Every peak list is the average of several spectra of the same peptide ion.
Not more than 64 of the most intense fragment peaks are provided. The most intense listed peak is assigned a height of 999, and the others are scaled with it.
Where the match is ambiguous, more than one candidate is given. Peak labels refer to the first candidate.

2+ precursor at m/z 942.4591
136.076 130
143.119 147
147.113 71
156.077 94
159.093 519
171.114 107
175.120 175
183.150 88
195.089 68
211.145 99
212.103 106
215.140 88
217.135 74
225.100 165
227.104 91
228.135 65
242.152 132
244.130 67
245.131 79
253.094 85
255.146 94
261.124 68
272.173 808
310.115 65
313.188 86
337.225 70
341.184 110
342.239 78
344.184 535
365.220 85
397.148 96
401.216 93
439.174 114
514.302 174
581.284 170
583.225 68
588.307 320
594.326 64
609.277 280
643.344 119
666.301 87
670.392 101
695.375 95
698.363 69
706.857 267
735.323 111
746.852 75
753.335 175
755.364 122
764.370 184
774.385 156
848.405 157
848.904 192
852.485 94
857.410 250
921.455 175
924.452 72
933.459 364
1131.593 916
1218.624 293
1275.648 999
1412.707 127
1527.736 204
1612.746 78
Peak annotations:
y1 +R 175.120
y2 +P 272.173
y3 +E 401.216
y4 +I 514.302
y5 +E 643.344
y6 +M 774.385
y7 +F 921.455
y9 +PL 1131.593
y10 +S 1218.624
y11 +G 1275.648
y12 +H 1412.707
y12 2+ 706.857
y13 +N[Deamidated] 1527.736
y13 2+ 764.370
y14 2+ +W 857.410
b2 +GI 171.114
b5 +WN[Deamidated]H 609.277
b6 +G 666.301
b7 +S 753.335
b14 1612.746
y2-NH3 255.146
y13-H2O 2+ 755.364
y14-H2O 2+ 848.405
y14-NH3 2+ 848.904
b7-H2O 735.323
a2 143.119
a5 581.284
precursor-H2O 2+ 933.459
int. PL-CO 183.150
int. HG 195.089
int. PL 211.145
int. N[Deamidated]H-CO 225.100
int. EP 227.104
int. N[Deamidated]H 253.094
int. N[Deamidated]HG 310.115
int. N[Deamidated]HGS 397.148
int. WN[Deamidated]H 439.174
immonium W 159.093
Leading candidate: GIWN[Deamidated]HGSPLFMEIEPR, probability 99%
Molecular formula: C86H126N22O24S
Matched intensity: 74%
Protein: Nucleoside-specific channel-forming protein Tsx (tsx, P0A927)
Protein positions: 90-105

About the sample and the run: The sample derives from Escherichia coli. Ions fragmented via HCD.